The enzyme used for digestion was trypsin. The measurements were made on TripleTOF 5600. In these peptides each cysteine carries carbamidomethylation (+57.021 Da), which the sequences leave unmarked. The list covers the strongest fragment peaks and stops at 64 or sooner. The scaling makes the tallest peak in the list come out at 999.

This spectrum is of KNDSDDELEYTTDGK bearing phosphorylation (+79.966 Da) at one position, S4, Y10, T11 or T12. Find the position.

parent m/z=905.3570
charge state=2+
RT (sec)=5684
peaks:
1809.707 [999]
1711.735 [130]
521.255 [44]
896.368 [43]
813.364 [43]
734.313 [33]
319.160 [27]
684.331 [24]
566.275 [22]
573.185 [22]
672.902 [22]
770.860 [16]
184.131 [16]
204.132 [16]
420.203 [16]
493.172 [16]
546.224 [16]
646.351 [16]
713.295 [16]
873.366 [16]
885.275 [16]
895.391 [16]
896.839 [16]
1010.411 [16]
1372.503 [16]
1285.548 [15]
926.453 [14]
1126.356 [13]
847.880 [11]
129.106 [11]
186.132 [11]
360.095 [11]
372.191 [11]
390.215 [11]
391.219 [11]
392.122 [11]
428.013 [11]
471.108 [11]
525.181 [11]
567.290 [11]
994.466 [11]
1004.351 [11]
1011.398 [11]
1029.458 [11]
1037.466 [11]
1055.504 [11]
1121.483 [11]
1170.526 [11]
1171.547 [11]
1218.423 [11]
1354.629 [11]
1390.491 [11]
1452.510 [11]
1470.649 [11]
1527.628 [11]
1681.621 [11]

The ions y(6) at 684.331, y(7) at 813.364 and y(11) at 1285.548 fit S4 and not Y10. What is seen for y(5) at 521.255, y(6) at 684.331 and y(7) at 813.364 fits S4 and does not fit T11. The signal assigned to y(5) at 521.255, y(6) at 684.331 and y(7) at 813.364 is compatible with S4 and not with T12. The modification sits at S4, so the peptide is KNDS(ph)DDELEYTTDGK.

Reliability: very strong, 99%
Peaks accounted for:
mz,ion
204.132,y(2)
319.160,y(3)
420.203,y(4)
521.255,y(5)
684.331,y(6)
813.364,y(7)
926.453,y(8)
1055.504,y(9)
1170.526,y(10)
1285.548,y(11)
1681.621,y(14)
525.181,b(4)
1390.491,b(11)
1037.466,y(9)-H2O
1372.503,b(11)-H2O
896.368,parent-H2O++
896.839,parent-NH3++
1809.707,parent